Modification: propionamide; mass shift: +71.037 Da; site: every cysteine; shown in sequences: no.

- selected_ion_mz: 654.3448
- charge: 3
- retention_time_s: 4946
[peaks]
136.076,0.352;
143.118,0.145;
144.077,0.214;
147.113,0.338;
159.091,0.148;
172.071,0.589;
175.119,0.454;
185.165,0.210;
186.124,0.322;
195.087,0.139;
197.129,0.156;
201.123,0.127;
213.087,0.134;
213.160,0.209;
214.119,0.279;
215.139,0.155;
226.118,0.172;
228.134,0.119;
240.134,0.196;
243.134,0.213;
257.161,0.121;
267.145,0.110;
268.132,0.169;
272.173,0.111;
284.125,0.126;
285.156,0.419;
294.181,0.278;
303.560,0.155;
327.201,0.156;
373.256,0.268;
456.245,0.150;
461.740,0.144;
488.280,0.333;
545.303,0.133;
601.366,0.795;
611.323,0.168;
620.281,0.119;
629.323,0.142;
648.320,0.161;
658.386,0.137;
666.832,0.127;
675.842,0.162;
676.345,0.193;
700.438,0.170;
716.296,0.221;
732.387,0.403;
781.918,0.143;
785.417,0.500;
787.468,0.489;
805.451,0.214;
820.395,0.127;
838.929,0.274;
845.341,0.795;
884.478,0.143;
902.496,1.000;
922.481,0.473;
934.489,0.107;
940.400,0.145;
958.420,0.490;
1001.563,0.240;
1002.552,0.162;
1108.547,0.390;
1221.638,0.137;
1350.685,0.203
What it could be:
1. NGLNVLELWHGVTYAFK (99%)
Elemental formula: C93H137N23O24 | Calculated monoisotopic mass: 1960.0207 Da | Mass error: -4.1 ppm | Matched intensity: 40% | Bond coverage: 12 of 16 | Protein match: Threonine synthase-like 2 (THNSL2, A0AAA9S0R8) | Protein's organism: Bos taurus | Neutral mass: 1960.013 Da | Residues whose order the peaks leave open: N1-G2, G11-V12, T13-A15
Assigned peaks:
136.076  imm Y
144.077  a2
147.113  y1
159.091  imm W
172.071  b2
257.161  a3
267.145  b3-H2O
268.132  b3-NH3
285.156  b3
294.181  y2
327.201  int. LNV
456.245  int. NVLE
461.740  y8²⁺
611.323  y10²⁺
629.323  y5
666.832  y11-H2O²⁺
675.842  y11²⁺
676.345  y11²⁺ M+1
732.387  y12²⁺
781.918  y13²⁺
785.417  y7
838.929  y14²⁺
922.481  y8
1108.547  y9
1221.638  y10
1350.685  y11
Looks chimeric with: GHYTEGAELVDSVLDVVR (3+, m/z 653.66): y1 175.119, b2 195.087, y3 373.256, y4 488.280, y5 601.366, y6 700.438, b7 716.296, y7 787.468, b8 845.341, y8 902.496, b9 958.420, y9 1001.563

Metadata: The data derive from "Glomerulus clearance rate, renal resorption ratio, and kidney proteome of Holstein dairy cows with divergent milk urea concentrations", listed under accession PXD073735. Species: Bos taurus. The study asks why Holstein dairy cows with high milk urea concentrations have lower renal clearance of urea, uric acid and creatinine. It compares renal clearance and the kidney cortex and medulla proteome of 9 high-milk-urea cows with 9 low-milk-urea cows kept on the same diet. Recorded for this sample: strain: German Holstein; material: kidney cortex and medulla; medium: total mixed ration, 15% crude protein. The digestion used trypsin. Mass spectrometer: Q Exactive HF.